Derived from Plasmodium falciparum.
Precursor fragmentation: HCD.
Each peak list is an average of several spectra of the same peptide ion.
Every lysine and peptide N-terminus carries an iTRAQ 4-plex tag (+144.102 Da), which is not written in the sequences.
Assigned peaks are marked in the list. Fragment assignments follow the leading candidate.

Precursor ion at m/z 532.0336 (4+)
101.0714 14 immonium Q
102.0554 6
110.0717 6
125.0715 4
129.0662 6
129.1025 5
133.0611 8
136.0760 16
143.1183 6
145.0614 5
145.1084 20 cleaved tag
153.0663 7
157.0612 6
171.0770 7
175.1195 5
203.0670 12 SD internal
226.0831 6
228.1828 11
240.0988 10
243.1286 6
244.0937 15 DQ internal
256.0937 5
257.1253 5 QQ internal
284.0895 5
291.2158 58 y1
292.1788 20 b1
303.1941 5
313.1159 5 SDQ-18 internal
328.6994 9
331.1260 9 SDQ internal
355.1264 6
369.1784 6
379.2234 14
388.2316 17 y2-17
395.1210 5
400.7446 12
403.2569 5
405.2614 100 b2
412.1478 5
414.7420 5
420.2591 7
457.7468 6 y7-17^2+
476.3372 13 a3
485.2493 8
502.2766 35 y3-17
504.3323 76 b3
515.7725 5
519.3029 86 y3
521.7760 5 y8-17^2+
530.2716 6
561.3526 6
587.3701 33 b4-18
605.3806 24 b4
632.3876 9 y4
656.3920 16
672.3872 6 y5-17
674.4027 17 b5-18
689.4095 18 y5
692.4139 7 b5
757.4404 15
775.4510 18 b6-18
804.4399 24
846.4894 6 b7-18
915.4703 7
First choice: FLVTSTASDQQNGINNK, 99%
PTMs: only the fixed ones; Intensity explained: 68%; Cleavages seen: 9 of 16; Order not fixed by the main ion series: T6-N12